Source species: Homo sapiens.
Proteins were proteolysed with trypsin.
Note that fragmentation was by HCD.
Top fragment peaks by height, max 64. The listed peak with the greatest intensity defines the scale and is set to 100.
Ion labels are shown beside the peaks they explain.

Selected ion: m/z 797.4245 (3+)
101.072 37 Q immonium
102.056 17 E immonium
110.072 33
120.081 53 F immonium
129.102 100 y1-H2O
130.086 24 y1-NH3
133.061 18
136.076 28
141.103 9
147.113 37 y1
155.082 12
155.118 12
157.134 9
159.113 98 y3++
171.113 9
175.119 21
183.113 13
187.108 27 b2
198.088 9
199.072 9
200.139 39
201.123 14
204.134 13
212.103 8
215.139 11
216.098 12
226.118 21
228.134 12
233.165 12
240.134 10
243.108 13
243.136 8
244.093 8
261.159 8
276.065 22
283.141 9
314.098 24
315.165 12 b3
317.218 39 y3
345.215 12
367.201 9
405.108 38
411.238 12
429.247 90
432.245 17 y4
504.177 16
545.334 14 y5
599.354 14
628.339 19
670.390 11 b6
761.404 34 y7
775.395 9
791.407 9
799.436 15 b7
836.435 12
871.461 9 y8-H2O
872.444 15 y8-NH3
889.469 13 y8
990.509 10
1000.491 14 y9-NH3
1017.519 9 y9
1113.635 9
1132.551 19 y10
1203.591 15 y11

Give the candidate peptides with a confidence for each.
SVQNKLEKFLADQQSEIDGLK
Confidence: confident, 99%
Other contenders: none

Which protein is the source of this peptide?
Nucleoprotein TPR (TPR, P12270), residues 20 to 40.

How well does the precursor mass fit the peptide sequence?
The deviation from the calculated m/z of 797.4236 is +1.2 ppm.

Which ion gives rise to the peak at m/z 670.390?
The ion b6 accounts for m/z 670.390: the first 6 residues (SVQNKL), charge 1+.

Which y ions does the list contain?
y1, y3, y4, y5, y7, y8, y9, y10 and y11.